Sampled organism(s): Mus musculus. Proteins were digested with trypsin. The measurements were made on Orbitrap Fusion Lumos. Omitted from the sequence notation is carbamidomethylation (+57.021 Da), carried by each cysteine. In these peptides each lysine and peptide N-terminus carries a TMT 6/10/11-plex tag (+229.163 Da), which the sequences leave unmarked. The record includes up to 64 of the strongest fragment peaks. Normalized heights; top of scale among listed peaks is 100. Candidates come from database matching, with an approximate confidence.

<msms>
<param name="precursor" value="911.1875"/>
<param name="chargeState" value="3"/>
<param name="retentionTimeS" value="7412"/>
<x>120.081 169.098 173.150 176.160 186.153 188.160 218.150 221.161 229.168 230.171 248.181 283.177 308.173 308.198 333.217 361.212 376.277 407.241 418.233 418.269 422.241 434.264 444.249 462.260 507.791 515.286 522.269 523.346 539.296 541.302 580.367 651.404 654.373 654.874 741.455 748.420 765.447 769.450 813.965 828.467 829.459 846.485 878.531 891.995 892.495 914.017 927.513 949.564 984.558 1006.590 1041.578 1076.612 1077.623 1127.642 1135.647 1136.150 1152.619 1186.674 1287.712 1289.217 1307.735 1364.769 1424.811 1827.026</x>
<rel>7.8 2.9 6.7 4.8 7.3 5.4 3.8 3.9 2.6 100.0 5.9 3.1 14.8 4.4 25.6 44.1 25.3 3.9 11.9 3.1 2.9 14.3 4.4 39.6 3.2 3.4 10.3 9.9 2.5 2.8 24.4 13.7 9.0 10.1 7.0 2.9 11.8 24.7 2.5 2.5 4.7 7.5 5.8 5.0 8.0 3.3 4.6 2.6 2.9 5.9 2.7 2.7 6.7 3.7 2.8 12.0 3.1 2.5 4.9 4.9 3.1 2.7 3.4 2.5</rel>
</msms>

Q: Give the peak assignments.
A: 376.277: y(1) +K, 523.346: y(2) +F, 580.367: y(3) +G, 651.404: y(4) +A, 765.447: y(5) +N, 878.531: y(6) +L, 949.564: y(7) +A, 1006.590: y(8) +G, 1077.623: y(9) +A, 1424.811: y(12) +FSL, 1135.647: y(20)(2+), 361.212: b(1) +M, 462.260: b(2) +T, 769.450: b(5) +PPL, 1307.735: b(10), 654.373: b(10)(2+), 891.995: b(15)(2+), 927.513: b(16)(2+) +A, 748.420: y(5)-17, 444.249: b(2)-18, 541.302: b(3)-18, 333.217: a(1), 434.264: a(2), 741.455: a(5), 169.098: internal PA, 308.198: internal PPL, 539.296: internal PARVD, 120.081: imm(F), 230.171: tag ion, 654.874: b(10)(2+) isotope, 892.495: b(15)(2+) isotope

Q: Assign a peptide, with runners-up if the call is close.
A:
- MTPPLPARVDFSLAGALNAGFK (99%)

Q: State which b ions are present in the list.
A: b1, b2, b5, b10, b15 and b16.